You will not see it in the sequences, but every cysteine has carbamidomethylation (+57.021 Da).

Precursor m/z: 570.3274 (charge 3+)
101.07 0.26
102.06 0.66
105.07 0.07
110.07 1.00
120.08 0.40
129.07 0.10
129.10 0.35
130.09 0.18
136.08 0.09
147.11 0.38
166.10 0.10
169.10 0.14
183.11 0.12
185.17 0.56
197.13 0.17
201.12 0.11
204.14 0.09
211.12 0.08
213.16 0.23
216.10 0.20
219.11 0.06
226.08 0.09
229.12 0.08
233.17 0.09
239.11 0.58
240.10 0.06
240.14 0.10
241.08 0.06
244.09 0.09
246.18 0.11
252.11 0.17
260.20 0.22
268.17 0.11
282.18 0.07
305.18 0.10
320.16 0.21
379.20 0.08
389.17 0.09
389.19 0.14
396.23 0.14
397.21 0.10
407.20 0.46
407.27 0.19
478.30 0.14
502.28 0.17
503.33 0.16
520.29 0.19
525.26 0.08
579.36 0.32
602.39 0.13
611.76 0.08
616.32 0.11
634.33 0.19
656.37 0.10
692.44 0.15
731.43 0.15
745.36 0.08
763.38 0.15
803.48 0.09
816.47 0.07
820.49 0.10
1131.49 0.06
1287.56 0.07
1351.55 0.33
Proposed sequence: VILSQLENGVTHLTGK
Confidence in the match: 90%
PTMs: none; Elemental formula: C75H129N21O24; Monoisotopic mass: 1707.9519 Da; Intensity explained: 32%; Backbone bonds with an ion: 5 of 15; Protein: Nucleotidyl transferase domain-containing protein (HMPREF9195_01966, A0AA87TEI5); Position in protein: 196-211; Precursor neutral mass: 1707.960 Da; Order not fixed by the main ion series: V1-I2, L3-V10, T11-L13
Ion assignments:
m/z 110.07: H immonium
m/z 102.06: E immonium
m/z 185.17: a2+
m/z 147.11: y1+
m/z 129.10: y1-H2O+
m/z 213.16: b2+
m/z 130.09: y1-NH3+
m/z 201.12: y4-NH3++
m/z 305.18: y3+
m/z 656.37: y6+
m/z 204.14: y2+
Apparently also in the isolation window: HTPALNEEQITAFLK [z=3] - b2+ 239.11, y2+ 260.20, b4+ 407.20, y3+ 407.27, y4+ 478.30, b5+ 520.29, y5+ 579.36, b6+ 634.33, y6+ 692.44, b7+ 763.38, y7+ 820.49

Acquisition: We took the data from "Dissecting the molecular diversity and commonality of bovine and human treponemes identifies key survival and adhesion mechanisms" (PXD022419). Recorded for this sample: organism: Treponema sp. T19; material: cell pellet. Proteins were subjected to digestion with trypsin. MS/MS acquired on Q Exactive.